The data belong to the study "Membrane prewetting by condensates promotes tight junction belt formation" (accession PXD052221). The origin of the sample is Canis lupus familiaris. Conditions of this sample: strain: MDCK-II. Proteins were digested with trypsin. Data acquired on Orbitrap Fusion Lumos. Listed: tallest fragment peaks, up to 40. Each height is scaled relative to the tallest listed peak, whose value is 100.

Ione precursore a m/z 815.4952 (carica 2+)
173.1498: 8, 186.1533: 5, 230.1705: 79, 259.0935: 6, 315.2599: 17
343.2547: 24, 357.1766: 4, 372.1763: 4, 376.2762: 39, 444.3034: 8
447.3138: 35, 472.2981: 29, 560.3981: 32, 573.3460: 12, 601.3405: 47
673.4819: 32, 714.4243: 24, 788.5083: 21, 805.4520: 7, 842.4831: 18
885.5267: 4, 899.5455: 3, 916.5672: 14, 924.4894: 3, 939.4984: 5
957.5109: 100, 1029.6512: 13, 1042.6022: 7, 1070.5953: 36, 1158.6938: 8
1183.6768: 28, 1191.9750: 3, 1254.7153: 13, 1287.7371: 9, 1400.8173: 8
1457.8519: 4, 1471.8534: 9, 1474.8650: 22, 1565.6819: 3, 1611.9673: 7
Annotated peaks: y1 = 376.28 | y2 = 447.31 | y3 = 560.40 | y4 = 673.48 | y5 = 788.51 | y6 = 916.57 | y7 = 1029.65 | y8 = 1158.69 | y9 = 1287.74 | b1 = 343.25 | b2 = 472.30 | b3 = 601.34 | b4 = 714.42 | b5 = 842.48 | b6 = 957.51 | b7 = 1070.60 | b8 = 1183.68 | b9 = 1254.72 | y6-17 = 899.55 | b6-18 = 939.50 | a1 = 315.26 | a2 = 444.30 | a3 = 573.35 | a7 = 1042.60 | internal-EE = 259.09 | internal-LQD = 357.18 | internal-EEL = 372.18 | whole tag = 230.17
Possible identities:
#1 [TMT6plex]-LEELQDILAK[TMT6plex] (0.99)
Chemical formula: C68[13C]8H130N14[15N]2O22
Monoisotopic mass: 1628.9755 Da
Mass error: +0.2 ppm
Bond coverage: 9 of 9
Measured neutral mass: 1628.976 Da
Order not shown by the fragments: none